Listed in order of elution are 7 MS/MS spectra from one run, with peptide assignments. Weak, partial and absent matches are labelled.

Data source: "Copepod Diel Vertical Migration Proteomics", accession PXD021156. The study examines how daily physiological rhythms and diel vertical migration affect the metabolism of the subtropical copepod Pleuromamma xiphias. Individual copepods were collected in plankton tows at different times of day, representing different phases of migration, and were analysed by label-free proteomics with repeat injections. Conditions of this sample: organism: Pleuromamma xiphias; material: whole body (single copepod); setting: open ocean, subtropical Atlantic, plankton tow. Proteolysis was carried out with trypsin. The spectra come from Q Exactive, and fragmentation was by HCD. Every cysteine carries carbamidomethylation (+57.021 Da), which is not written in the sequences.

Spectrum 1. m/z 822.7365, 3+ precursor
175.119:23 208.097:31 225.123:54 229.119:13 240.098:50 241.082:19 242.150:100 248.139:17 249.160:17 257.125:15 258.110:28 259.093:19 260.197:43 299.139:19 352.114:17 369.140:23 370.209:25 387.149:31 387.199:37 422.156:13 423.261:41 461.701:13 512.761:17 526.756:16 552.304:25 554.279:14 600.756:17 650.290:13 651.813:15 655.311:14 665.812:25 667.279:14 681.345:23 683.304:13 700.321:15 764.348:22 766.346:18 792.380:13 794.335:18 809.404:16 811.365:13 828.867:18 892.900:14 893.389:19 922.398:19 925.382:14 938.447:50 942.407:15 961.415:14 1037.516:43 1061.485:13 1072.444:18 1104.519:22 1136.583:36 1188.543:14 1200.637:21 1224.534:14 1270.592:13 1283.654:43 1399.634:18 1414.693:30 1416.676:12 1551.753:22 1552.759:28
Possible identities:
#1 LQQFFNHHMFVLE(me)QEE(me)YAK [20%]
#2 LQQFFNHHMFVLE(me)QE(me)EYAK [15%]
#3 other [65%]
Fragment annotation (best match): 225.123 b2-NH3, 242.150 b2, 370.209 b3, 526.756 b8 2+, 665.812 b10 2+, 764.348 y6-NH3, 1037.516 y8, 1104.519 y17-NH3 2+, 1136.583 y9, 1283.654 y10, 1414.693 y11, 1551.753 y12, 1552.759 y12 M+1

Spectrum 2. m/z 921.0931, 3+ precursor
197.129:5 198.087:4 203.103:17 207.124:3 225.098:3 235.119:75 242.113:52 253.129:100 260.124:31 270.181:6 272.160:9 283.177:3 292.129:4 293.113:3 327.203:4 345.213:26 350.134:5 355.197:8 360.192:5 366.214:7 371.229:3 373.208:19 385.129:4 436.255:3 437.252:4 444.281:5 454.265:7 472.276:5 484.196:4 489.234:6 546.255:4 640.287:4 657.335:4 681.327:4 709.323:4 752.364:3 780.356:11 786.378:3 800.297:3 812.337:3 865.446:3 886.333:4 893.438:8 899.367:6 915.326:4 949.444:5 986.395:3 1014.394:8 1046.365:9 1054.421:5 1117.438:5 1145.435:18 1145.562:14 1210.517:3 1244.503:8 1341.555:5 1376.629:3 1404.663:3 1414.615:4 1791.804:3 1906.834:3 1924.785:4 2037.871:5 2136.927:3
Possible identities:
#1 TTGLVCDSGDGVSHMVPVYEGYALPH [90%]
Theoretical neutral mass: 2760.2524 Da; Cleavage: one end was not made by the enzyme
Fragment annotation: 197.129 int VP, 203.103 b2, 225.098 int SH, 235.119 y2-H2O, 242.113 b3-H2O, 253.129 y2, 260.124 b3, 270.181 int GLV, 272.160 int TGL, 292.129 int GYA, 293.113 int YE, 345.213 a4, 350.134 int YEG, 355.197 b4-H2O, 360.192 int PVY, 366.214 y3, 371.229 int TGLV, 373.208 b4, 437.252 y4, 444.281 a5, 454.265 b5-H2O, 472.276 b5, 489.234 int PVYE, 546.255 int PVYEG, 657.335 y6, 709.323 int PVYEGY, 786.378 y7, 949.444 y8, 1145.562 y10

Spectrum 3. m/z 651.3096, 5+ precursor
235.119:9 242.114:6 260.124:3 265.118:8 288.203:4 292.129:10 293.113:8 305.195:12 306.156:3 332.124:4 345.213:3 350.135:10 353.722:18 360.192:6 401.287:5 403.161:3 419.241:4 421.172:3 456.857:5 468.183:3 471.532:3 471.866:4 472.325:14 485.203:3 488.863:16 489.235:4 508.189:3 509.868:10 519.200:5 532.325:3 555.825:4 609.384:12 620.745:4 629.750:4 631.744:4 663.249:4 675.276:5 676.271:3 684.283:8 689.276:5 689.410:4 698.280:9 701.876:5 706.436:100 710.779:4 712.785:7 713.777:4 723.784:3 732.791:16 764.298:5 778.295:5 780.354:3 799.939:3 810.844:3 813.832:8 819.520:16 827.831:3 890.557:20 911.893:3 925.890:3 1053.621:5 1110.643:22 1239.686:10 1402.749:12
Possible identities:
#1 TTGLVCDSGDGVSHMVPVYEGYALPHAILR plus a calcium ion in place of two protons (+37.947 Da), site not determined [90%]
Fragment annotation: 235.119 int PH, 242.114 b3-H2O, 260.124 b3, 265.118 int YE-CO, 288.203 y2, 292.129 int GYA, 293.113 int YE, 305.195 y5 2+, 306.156 int PHA, 332.124 int YEG-H2O, 350.135 int YEG, 353.722 y6 2+, 360.192 int PVY, 401.287 y3, 419.241 int ALPH, 421.172 int EGYA, 472.325 y4, 489.235 int PVYE, 532.325 int PHAIL, 555.825 y10 2+, 609.384 y5, 689.410 y6-NH3, 701.876 y12 2+, 706.436 y6, 778.295 b15 2+, 799.939 y14 2+, 819.520 y7, 827.831 b16 2+, 890.557 y8, 925.890 b18 2+, 1053.621 y9, 1110.643 y10, 1239.686 y11, 1402.749 y12

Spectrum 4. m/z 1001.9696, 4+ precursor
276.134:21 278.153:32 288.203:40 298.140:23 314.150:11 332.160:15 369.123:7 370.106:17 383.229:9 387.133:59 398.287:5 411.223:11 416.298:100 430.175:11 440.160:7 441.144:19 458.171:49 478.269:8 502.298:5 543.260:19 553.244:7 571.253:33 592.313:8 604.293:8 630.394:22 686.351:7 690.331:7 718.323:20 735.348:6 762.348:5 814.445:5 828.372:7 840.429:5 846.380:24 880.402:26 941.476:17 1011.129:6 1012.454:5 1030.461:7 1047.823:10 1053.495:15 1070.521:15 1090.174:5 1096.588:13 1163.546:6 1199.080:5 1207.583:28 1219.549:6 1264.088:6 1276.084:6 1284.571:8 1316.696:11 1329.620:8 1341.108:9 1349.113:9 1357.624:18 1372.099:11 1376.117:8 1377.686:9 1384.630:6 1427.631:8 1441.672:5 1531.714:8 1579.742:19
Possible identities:
#1 CPEALFQPSFLGMECSGLHETVYTSIMKCD(me)VDIR [10%]
#2 CPEALFQPSFLGMECSGLHE(me)TVYTSIMKCDVDIR [10%]
#3 CPEALFQPSFLGME(me)CSGLHETVYTSIMKCDVDIR [10%]
#4 CPEALFQPSFLGMECSGLHETVYTSIMK(me)CDVDIR [5%]
#5 other [65%]
Fragment annotation (best match): 288.203 y2, 298.140 int PEA, 314.150 int PSF-H2O, 332.160 int PSF, 369.123 b3-H2O, 387.133 b3, 411.223 int PEAL, 430.175 a4, 440.160 b4-H2O, 458.171 b4, 502.298 y4, 543.260 a5, 553.244 b5-H2O, 571.253 b5, 686.351 int PEALFQ, 690.331 a6, 718.323 b6, 828.372 b7-H2O, 846.380 b7, 1012.454 b9-H2O, 1030.461 b9, 1264.088 y21 2+, 1349.113 y23-H2O 2+, 1531.714 y26 2+

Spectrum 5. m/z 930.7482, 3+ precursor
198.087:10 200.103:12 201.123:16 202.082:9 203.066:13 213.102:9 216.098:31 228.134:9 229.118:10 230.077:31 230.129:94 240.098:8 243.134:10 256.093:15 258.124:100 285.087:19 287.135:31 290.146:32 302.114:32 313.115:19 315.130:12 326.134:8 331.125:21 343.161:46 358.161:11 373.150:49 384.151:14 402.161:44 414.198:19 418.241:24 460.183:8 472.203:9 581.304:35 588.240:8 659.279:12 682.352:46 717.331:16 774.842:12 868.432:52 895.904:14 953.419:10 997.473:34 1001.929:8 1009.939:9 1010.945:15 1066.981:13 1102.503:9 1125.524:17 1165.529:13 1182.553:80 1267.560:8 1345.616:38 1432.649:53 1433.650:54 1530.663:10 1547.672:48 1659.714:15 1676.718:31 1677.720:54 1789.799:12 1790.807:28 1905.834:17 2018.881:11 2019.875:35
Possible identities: no reliable match

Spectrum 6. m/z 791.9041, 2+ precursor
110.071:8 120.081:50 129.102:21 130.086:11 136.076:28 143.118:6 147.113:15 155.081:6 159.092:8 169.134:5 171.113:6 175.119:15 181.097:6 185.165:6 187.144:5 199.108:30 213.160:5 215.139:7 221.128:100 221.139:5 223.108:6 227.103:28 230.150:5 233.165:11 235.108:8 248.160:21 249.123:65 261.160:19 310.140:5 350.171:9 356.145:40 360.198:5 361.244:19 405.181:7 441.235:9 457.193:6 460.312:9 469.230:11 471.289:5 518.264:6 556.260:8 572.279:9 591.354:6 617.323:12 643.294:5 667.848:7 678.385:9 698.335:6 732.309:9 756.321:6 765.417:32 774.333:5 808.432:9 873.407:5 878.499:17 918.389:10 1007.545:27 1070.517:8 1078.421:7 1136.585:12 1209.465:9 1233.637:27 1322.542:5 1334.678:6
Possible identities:
#1 SFNPEEISSMVLTK isolated at M+1 [90%]
Theoretical neutral mass: 1580.7756 Da
Fragment annotation: 120.081 immonium F, 129.102 y1-H2O, 130.086 y1-NH3, 147.113 y1, 230.150 y2-H2O, 235.108 b2, 248.160 y2, 356.145 int PEE, 361.244 y3, 405.181 int SSMV, 460.312 y4, 469.230 int PEEI, 556.260 int PEEIS, 591.354 y5, 617.323 y11 2+, 643.294 int PEEISS, 678.385 y6, 765.417 y7, 878.499 y8, 1007.545 y9, 1136.585 y10, 1233.637 y11

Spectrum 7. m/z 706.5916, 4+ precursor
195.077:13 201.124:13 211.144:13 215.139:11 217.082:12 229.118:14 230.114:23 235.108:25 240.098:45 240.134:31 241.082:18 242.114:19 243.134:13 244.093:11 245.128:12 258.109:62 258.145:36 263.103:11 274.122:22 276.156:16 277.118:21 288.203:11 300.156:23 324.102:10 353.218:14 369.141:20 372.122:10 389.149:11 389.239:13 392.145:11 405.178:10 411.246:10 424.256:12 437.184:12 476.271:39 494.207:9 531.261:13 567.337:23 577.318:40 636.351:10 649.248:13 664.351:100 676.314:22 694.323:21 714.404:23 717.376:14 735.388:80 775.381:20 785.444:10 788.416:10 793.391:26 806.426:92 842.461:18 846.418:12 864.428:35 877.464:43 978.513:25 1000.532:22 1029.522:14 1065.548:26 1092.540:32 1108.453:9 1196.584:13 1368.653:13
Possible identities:
#1 EKLCYVALDFEQEM(ox)ATAAASTSLEK isolated at M+2 [99%]
Theoretical neutral mass: 2820.3198 Da
Fragment annotation: 201.124 int SL, 215.139 int LE-CO, 229.118 int LD, 230.114 int AAS, 235.108 int DF-CO, 240.098 int EQ-H2O, 240.134 b2-H2O, 243.134 int LE, 258.109 int EQ, 258.145 b2, 263.103 int DF, 274.122 int LC, 276.156 y2, 277.118 int FE, 300.156 int ALD, 324.102 int CY, 353.218 b3-H2O, 389.239 y3, 392.145 int DFE, 405.178 int FEQ, 437.184 int LCY, 476.271 y4, 494.207 int CYVA, 531.261 b4, 577.318 y5, 664.351 y6, 676.314 b5-H2O, 694.323 b5, 717.376 y7-H2O, 735.388 y7, 775.381 b6-H2O, 788.416 y8-H2O, 793.391 b6, 806.426 y8, 846.418 b7-H2O, 864.428 b7, 877.464 y9, 978.513 y10, 1092.540 b9, 1196.584 y12, 1368.653 b11